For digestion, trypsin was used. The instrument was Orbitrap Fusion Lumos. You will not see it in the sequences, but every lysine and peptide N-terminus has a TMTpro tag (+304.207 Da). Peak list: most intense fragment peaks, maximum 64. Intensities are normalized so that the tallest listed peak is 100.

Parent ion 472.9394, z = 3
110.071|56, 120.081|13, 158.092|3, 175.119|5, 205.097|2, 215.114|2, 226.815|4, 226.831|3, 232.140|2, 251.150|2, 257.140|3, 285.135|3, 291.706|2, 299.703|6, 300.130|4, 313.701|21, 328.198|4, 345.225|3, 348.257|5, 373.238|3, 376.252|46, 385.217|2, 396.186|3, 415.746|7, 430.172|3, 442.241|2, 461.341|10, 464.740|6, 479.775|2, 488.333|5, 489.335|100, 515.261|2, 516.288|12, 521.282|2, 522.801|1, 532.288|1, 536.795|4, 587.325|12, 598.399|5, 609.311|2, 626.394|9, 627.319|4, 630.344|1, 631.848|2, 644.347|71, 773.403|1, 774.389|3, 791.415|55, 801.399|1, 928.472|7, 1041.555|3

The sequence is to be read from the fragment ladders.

Converting the precursor at m/z 472.9394 (3+) to neutral mass gives 1415.796 Da.

From a start of water plus a proton (19.018), the y ions read from the C-terminal end:
y1 175.119: +156.101 = R
y2 232.140: +57.021 = G
y3 345.225: +113.085 = L/I
y5 516.288: +171.063 = a gap consistent with G + N
y6 587.325: +71.037 = A
y7 644.347: +57.022 = G
y8 791.415: +147.068 = F
y9 928.472: +137.057 = H
y10 1041.555: +113.083 = L/I
From the final y ion to the full peptide (MH+): 375.25 = A with the terminal +304.21

From a start of one proton (1.007), the b ions read from the N-terminal end:
b1 376.252: +375.245 = A with the terminal +304.21
b2 489.335: +113.083 = L/I
b3 626.394: +137.059 = H

Together the steps give ALHFGA<171.063>LGR, with each open stretch written as its mass. L stands for leucine or isoleucine, which have the same mass.

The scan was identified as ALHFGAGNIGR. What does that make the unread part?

The gap of 171.063 is GN, calculated 171.064.
Total: 1415.796 Da calculated, 1415.796 Da from the precursor.

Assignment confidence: near certain
Annotated peaks: 110.071 = imm. H, 120.081 = imm. F, 158.092 = y1-NH3+, 175.119 = y1+, 205.097 = internal FG, 215.114 = y2-NH3+, 232.140 = y2+, 251.150 = internal LH, 257.140 = internal HF-CO, 285.135 = internal HF, 300.130 = internal GAGN, 313.701 = b3++, 328.198 = y3-NH3+, 345.225 = y3+, 348.257 = a1+, 376.252 = b1+, 415.746 = b5++, 442.241 = y4-NH3+, 461.341 = a2+, 464.740 = y9++, 479.775 = b7++, 489.335 = b2+, 516.288 = y5+, 521.282 = y10++, 536.795 = b8++, 587.325 = y6+, 598.399 = a3+, 626.394 = b3+, 627.319 = y7-NH3+, 644.347 = y7+, 774.389 = y8-NH3+, 791.415 = y8+, 928.472 = y9+, 1041.555 = y10+